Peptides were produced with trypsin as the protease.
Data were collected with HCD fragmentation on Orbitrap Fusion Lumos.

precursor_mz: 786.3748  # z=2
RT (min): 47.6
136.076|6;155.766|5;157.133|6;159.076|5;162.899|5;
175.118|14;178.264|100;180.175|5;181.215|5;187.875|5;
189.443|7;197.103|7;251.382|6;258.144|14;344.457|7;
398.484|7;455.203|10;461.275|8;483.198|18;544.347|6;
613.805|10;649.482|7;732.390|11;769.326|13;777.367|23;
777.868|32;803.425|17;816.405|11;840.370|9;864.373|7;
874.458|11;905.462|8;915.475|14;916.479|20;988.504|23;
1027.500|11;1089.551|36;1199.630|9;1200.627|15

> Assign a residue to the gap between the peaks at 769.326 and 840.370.
The difference is 71.044, which corresponds to alanine (A), residue mass 71.037.

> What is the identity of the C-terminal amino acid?
R, arginine.

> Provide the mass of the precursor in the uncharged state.
1570.735 Da, where the mass equals 2 times (m/z − 1.00728).

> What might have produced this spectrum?
(pyro)-QFSHTNAALEEVSR
Match confidence: high, 99%
Runners-up: n/a

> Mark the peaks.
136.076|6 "?";155.766|5 "?";157.133|6 "?";159.076|5 "?";162.899|5 "?";
175.118|14 "y1";178.264|100 "?";180.175|5 "?";181.215|5 "?";187.875|5 "?";
189.443|7 "?";197.103|7 "?";251.382|6 "?";258.144|14 "?";344.457|7 "?";
398.484|7 "?";455.203|10 "a4";461.275|8 "?";483.198|18 "b4";544.347|6 "?";
613.805|10 "y11²⁺";649.482|7 "?";732.390|11 "y6";769.326|13 "b7";777.367|23 "p-H2O²⁺";
777.868|32 "p-NH3²⁺";803.425|17 "y7";816.405|11 "?";840.370|9 "b8";864.373|7 "?";
874.458|11 "y8";905.462|8 "?";915.475|14 "?";916.479|20 "?";988.504|23 "y9";
1027.500|11 "?";1089.551|36 "y10";1199.630|9 "?";1200.627|15 "?"

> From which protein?
Reticulon (RTN3, A0A2I3LIZ9, Papio anubis), residues 314 to 327.

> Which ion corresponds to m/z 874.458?
The peak at m/z 874.458 is y8: the last 8 residues (AALEEVSR), charge 1+.

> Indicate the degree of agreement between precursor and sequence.
Theory gives m/z 786.3761; the error is then -1.6 ppm.

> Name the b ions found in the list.
b4, b7 and b8.